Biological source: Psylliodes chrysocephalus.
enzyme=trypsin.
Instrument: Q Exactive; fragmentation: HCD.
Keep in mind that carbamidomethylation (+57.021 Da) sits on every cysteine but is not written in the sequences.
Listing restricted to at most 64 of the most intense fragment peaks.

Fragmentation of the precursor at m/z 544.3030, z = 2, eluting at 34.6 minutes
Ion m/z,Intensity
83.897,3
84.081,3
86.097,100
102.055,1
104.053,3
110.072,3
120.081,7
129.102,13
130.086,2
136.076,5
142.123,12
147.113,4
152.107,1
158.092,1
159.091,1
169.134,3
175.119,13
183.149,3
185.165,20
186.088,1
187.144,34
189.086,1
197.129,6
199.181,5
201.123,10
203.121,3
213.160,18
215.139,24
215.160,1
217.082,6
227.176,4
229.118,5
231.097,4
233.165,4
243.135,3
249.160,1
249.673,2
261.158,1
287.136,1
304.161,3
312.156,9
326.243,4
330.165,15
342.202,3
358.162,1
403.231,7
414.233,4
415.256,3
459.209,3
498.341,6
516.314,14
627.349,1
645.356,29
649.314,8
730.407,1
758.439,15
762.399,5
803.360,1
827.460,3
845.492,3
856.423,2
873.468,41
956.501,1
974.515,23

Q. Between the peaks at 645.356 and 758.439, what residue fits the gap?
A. Delta = 113.083; match: leucine or isoleucine (L/I) (residue mass 113.084).

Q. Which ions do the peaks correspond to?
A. imm(L/I) 86.097 | imm(E) 102.055 | y(1)-NH3 158.092 | y(1) 175.119 | internal IV-CO 185.165 | a(2) 187.144 | internal TD-CO 189.086 | b(2)-H2O 197.129 | internal DI-CO 201.123 | internal IV 213.160 | b(2) 215.139 | internal TD 217.082 | internal DI 229.118 | internal IE 243.135 | y(2)-NH3 287.136 | y(2) 304.161 | b(3)-H2O 312.156 | b(3) 330.165 | internal EIV 342.202 | internal DIE 358.162 | y(3) 403.231 | internal TDIE 459.209 | y(4) 516.314 | y(5)-H2O 627.349 | y(5) 645.356 | y(6) 758.439 | y(7) 873.468 | y(8)-H2O 956.501 | y(8) 974.515

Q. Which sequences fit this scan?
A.
* ITDIEIVER (prob. 0.99)